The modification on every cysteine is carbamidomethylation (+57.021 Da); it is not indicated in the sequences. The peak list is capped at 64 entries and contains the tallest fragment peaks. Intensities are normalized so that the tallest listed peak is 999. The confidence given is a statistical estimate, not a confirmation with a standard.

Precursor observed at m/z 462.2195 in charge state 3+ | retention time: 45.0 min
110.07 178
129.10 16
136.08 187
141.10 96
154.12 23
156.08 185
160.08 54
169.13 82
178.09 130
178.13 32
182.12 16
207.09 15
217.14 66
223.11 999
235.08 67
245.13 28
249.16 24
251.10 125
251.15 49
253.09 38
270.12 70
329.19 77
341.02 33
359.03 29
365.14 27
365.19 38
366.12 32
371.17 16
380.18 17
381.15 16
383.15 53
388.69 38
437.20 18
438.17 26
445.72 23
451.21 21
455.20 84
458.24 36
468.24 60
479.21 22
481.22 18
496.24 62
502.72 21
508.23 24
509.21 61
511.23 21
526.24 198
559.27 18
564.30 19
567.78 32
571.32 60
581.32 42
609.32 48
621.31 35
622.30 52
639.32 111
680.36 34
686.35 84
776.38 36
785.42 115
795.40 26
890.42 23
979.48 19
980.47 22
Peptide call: SYLMNHLAGQNH
Probability correct: 99%
Alternative assignments: none in contention
PTMs: none; Molecular formula: C59H89N19O18S; Monoisotopic mass: 1383.6354 Da; Precursor error: +0.9 ppm; Matched intensity: 66%; Backbone bonds with an ion: 9 of 11; From protein: Guanylate-binding protein 6 (GBP6, Q6ZN66); Protein positions: 52-63; Precursor neutral mass: 1383.637 Da; Order taken from the database: S1-Y2, G9-Q10
Ions assigned:
110.07  immonium H
136.08  immonium Y
156.08  y1
217.14  int LM-CO
223.11  a2
245.13  int LM
251.10  b2
251.15  int HL
253.09  y2-NH3
270.12  y2
365.19  int NHL
371.17  int AGQN
381.15  y3-NH3
383.15  int MNH
388.69  y7^2+
437.20  y8-NH3^2+
438.17  y4-NH3
445.72  y8^2+
455.20  y4
496.24  int LMNH
502.72  y9-NH3^2+
509.21  y5-NH3
511.23  y9^2+
526.24  y5
559.27  y10-NH3^2+
567.78  y10^2+
622.30  y6-NH3
639.32  y6
776.38  y7
890.42  y8

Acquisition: The sample was prepared from Homo sapiens. Precursor fragmentation: HCD.